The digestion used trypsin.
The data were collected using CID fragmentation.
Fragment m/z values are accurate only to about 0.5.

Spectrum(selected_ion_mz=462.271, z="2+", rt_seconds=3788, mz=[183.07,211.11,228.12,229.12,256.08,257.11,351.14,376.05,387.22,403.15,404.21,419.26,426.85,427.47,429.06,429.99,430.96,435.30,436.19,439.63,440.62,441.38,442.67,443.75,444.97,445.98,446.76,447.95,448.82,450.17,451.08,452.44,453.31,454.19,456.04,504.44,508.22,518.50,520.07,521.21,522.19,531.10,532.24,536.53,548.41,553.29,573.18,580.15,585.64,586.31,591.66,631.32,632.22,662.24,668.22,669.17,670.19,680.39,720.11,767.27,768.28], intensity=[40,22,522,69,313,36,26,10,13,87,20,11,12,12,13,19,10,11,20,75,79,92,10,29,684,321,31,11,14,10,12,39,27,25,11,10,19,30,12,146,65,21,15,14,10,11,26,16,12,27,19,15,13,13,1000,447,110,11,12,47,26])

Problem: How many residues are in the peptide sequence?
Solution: It has 8 residues.

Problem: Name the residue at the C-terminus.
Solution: The residue is lysine (K).

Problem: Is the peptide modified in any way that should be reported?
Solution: Yes. On the peptide: carbamidomethylation on the N-terminus.

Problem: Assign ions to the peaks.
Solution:
351.14,y3
521.21,y5
668.22,y6
767.27,y7
256.08,b2
403.15,b3
573.18,b5
228.12,a2
404.21,b3 13C
522.19,y5 13C
669.17,y6 13C
768.28,y7 13C

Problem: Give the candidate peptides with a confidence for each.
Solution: (+57.02)-VVFGLFGK
Certainty: 85%
Close rivals: nothing close

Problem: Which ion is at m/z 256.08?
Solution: Ion: b2. m/z: 256.08. Corresponds to the first 2 residues (VV), charge 1+.

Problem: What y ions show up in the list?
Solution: y3, y5, y6 and y7.